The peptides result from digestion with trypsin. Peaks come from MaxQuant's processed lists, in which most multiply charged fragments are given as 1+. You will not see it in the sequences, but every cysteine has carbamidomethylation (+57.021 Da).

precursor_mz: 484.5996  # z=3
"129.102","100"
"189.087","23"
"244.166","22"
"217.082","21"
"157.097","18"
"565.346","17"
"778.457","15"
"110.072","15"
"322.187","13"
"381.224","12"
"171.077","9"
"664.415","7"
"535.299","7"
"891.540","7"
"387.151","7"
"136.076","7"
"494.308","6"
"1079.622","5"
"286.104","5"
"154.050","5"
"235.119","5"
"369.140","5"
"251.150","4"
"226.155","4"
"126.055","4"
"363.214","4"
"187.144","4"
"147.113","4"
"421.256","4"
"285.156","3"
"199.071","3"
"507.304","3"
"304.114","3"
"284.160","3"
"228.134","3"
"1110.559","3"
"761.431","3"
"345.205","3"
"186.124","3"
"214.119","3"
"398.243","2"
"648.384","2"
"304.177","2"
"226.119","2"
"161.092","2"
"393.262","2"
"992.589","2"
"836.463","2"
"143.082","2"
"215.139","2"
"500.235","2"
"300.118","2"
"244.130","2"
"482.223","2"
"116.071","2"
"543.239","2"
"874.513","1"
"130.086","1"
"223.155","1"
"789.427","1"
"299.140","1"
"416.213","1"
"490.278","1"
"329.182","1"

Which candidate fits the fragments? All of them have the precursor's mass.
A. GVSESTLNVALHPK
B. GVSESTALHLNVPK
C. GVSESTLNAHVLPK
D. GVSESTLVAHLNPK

Answer: A
The b and y ions that match come to 12 for A, 7 for B, 9 for C and 8 for D.

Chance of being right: 0.99
Fragment annotation: 110.072 -> imm(H), 129.102 -> a2, 130.086 -> y1-NH3, 147.113 -> y1, 157.097 -> b2, 161.092 -> int ST-CO, 171.077 -> int ST-H2O, 186.124 -> int NV-CO, 187.144 -> int TL-CO, 189.087 -> int ST, 199.071 -> int SE-H2O, 214.119 -> int NV, 215.139 -> int TL, 217.082 -> int SE, 223.155 -> int LH-CO, 226.119 -> b3-H2O, 226.155 -> y2-H2O, 228.134 -> int LN, 235.119 -> int HP, 244.130 -> b3, 244.166 -> y2, 251.150 -> int LH, 285.156 -> int NVA, 286.104 -> int SES-H2O, 304.114 -> int SES, 322.187 -> int ALH, 329.182 -> int TLN, 363.214 -> y3-H2O, 381.224 -> y3, 398.243 -> int LNVA, 416.213 -> int STLN, 421.256 -> int VALH, 494.308 -> y4, 543.239 -> b6-H2O, 565.346 -> y5, 664.415 -> y6, 761.431 -> y7-NH3, 778.457 -> y7, 874.513 -> y8-NH3, 891.540 -> y8, 992.589 -> y9, 1079.622 -> y10